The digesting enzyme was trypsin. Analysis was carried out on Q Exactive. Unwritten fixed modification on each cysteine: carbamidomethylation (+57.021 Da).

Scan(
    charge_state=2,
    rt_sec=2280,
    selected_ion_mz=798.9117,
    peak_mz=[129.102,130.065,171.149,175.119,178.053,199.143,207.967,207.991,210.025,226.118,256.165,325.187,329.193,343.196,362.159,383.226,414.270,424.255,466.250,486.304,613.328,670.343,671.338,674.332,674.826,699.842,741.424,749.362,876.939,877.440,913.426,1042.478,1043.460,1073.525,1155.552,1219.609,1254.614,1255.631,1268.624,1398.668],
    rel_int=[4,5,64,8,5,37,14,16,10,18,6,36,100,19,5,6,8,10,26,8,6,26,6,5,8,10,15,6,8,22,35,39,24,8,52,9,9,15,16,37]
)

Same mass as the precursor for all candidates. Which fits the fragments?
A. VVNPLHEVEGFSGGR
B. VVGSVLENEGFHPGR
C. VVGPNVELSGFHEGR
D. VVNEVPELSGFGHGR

B
Matched fragment ions of the b and y series: 5 for A, 17 for B, 7 for C and 5 for D.

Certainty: near certain, 99%
Explained peaks: 329.193 y3, 171.149 a2, 1155.552 y10, 1042.478 y9, 1398.668 y13, 199.143 b2, 325.187 b4-H2O, 913.426 y8, 466.250 y4, 670.343 y6, 343.196 b4, 1268.624 b12, 424.255 b5-H2O, 699.842 y13(2+), 1254.614 y11, 175.119 y1, 674.826 b13-NH3(2+), 749.362 y14(2+), 256.165 b3, 671.338 y12(2+), 613.328 y5, 674.332 b13-H2O(2+)